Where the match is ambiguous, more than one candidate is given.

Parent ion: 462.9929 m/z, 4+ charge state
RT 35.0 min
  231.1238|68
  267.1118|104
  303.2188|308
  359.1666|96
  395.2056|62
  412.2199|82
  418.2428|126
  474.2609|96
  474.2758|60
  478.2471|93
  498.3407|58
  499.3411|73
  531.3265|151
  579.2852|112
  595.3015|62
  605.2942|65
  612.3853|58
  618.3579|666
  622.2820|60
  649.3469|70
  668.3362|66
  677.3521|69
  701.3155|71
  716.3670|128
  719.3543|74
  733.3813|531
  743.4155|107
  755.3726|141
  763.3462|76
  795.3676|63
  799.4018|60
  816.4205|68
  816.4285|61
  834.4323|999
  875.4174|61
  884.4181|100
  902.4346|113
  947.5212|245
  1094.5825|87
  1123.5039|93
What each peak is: 303.22 y2 +KR | 418.24 y3 +D | 531.33 y4 +L | 618.36 y5 +S | 733.38 y6 +D | 834.43 y7 +T | 947.52 y8 +L | 474.26 y8++ | 1094.58 y9 +F | 677.35 y12++ +TAS | 395.21 b3 +KHE | 668.34 b6 +TTA | 755.37 b7 +S | 902.43 b8 +F | 716.37 b13++ | 816.42 y7-H2O | 719.35 y13-NH3++ | 478.25 b4-H2O | 579.29 b5-H2O | 884.42 b8-H2O | 267.11 internal HE
Top hit: KHETTASFLTDSLDKR [99%]
Mods: none
Elemental formula: C79H129N23O28
Precursor mass error: +2.6 ppm
Intensity explained: 76%
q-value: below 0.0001
Protein: A-kinase anchor protein 10, mitochondrial (AKAP10, O43572)
Protein positions: 191-206
Order not shown by the fragments: K1-E3, T5-A6, K15-R16

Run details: Species sampled: Homo sapiens. Recorded for this sample: material: cerebral cortex; clinical group: chronic traumatic encephalopathy; extract: sarkosyl-insoluble fraction. Peptides were produced with trypsin as the protease. Note that the instrument was timsTOF Pro.